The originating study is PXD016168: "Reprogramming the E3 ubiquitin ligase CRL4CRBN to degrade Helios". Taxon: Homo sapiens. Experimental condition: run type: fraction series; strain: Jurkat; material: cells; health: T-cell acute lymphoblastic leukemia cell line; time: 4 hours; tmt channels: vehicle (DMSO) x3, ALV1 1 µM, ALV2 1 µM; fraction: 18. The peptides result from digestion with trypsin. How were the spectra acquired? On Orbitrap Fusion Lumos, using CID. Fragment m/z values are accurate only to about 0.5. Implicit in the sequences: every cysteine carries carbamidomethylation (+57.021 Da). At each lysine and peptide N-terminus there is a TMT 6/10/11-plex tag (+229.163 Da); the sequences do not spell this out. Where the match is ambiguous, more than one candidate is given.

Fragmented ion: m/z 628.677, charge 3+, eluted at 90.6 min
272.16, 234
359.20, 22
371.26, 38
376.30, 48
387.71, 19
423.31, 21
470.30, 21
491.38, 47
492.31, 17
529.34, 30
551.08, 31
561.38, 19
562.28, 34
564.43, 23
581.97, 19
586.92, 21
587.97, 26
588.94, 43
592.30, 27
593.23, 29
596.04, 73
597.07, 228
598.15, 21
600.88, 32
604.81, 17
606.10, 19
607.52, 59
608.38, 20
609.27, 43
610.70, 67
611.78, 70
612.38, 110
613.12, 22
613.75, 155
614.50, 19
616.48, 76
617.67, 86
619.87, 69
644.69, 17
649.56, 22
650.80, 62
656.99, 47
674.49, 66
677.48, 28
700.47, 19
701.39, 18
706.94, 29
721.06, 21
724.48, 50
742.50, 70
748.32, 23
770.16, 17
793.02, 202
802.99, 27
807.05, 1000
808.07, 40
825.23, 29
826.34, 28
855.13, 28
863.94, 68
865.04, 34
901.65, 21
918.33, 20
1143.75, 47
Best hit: EIGPFQLEPSREPR
Est. probability: 0.99
Not ruled out: none
PTMs: only the fixed ones; Molecular formula: C81[13C]4H135N22[15N]O25; Calculated monoisotopic mass: 1883.0104 Da; Share of listed intensity explained: 36%; Backbone bonds with an ion: 7 of 13; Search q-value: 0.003; From protein: Rabenosyn-5 (RBSN, Q9H1K0); Residues: 553-566; Order not fixed by the main ion series: P4-Q6, L7-E8, P9-R11, P13-R14
Fragment matches: y2 at 272.16 | y12(2+) at 706.94 | b1 at 359.20 | b3 at 529.34 | b6 at 901.65 | b8 at 1143.75 | b11(2+) at 742.50 | b12(2+) at 807.05